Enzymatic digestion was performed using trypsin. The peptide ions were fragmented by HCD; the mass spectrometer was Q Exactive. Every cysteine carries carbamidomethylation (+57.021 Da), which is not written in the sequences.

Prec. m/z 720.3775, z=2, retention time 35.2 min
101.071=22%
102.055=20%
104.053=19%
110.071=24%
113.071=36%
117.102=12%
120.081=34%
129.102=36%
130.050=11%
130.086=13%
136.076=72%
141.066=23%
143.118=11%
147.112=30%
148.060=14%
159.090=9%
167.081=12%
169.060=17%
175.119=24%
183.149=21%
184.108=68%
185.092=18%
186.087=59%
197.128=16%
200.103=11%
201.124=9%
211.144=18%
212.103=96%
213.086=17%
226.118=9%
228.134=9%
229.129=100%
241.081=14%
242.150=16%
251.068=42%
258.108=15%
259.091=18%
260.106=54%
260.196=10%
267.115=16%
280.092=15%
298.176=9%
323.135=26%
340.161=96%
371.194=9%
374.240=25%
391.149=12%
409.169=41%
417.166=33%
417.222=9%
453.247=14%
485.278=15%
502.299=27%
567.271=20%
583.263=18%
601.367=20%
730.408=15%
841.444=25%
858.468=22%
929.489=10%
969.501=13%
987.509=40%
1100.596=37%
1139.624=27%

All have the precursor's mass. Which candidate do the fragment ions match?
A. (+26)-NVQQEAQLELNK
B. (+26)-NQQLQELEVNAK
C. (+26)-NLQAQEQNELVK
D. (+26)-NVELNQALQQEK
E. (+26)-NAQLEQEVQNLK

(E)
Tally of matched b and y ions: 3 for A, 2 for B, 5 for C, 2 for D and 13 for E.

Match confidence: fairly high
Fragment matches: b3 340.16; b2 212.10; a2 184.11; y8 987.51; y9 1100.60; y1-H2O 129.10; a1 113.07; y1 147.11; y4 502.30; b3-NH3 323.14; y3 374.24; y7-NH3 841.44; b1 141.07; y7 858.47; immonium Q 101.07; y5 601.37; immonium E 102.06; y6 730.41; b4 453.25; y8-H2O 969.50; y1-NH3 130.09; y2 260.20; int. QLE 371.19